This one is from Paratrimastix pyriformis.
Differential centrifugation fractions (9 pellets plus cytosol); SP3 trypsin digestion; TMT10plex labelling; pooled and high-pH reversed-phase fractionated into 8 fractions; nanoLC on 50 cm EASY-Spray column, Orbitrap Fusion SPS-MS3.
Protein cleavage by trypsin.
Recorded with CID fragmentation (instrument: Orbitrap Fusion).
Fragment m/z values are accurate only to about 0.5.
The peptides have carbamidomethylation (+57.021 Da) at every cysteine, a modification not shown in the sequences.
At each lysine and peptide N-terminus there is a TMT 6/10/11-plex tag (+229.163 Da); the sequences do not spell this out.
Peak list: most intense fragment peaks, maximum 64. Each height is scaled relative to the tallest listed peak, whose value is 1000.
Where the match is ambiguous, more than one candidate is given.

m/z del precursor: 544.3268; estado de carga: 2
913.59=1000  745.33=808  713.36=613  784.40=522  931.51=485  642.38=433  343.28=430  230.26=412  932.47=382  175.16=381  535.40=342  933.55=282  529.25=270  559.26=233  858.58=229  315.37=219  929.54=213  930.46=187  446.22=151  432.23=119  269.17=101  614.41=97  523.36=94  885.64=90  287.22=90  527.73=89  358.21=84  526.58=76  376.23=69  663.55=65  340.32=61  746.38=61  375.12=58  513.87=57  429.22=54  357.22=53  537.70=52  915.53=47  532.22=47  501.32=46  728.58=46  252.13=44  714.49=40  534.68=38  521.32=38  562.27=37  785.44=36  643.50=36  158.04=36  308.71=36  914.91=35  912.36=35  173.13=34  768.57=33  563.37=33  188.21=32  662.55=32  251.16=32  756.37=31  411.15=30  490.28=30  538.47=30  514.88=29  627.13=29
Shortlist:
1. LWLAAER (high)
Calculated monoisotopic mass: 1086.6389 Da
Precursor mass error: +0.2 ppm
Bond coverage: 6 of 6
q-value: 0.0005
Neutral mass: 1086.639 Da
Ions assigned:
913.59=1000(b(6))  745.33=808(y(6))  713.36=613(b(4))  784.40=522(b(5))  931.51=485(n/a)  642.38=433(b(3))  343.28=430(b(1))  230.26=412(n/a)  932.47=382(n/a)  175.16=381(y(1))  535.40=342(precursor-H2O++)  933.55=282(n/a)  529.25=270(b(2))  559.26=233(y(5))  858.58=229(n/a)  315.37=219(n/a)  929.54=213(n/a)  930.46=187(n/a)  446.22=151(y(4))  432.23=119(n/a)  269.17=101(n/a)  614.41=97(a(3))  523.36=94(n/a)  885.64=90(n/a)  287.22=90(n/a)  527.73=89(n/a)  358.21=84(y(3)-NH3)  526.58=76(n/a)  376.23=69(n/a)  663.55=65(n/a)  340.32=61(n/a)  746.38=61(y(6) isotope)  375.12=58(y(3))  513.87=57(n/a)  429.22=54(y(4)-NH3)  357.22=53(y(3)-H2O)  537.70=52(n/a)  915.53=47(n/a)  532.22=47(n/a)  501.32=46(a(2))  728.58=46(n/a)  252.13=44(n/a)  714.49=40(b(4) isotope)  534.68=38(n/a)  521.32=38(n/a)  562.27=37(n/a)  785.44=36(b(5) isotope)  643.50=36(b(3) isotope)  158.04=36(y(1)-NH3)  308.71=36(n/a)  914.91=35(n/a)  912.36=35(n/a)  173.13=34(n/a)  768.57=33(n/a)  563.37=33(n/a)  188.21=32(n/a)  662.55=32(n/a)  251.16=32(n/a)  756.37=31(n/a)  411.15=30(n/a)  490.28=30(n/a)  538.47=30(n/a)  514.88=29(n/a)  627.13=29(n/a)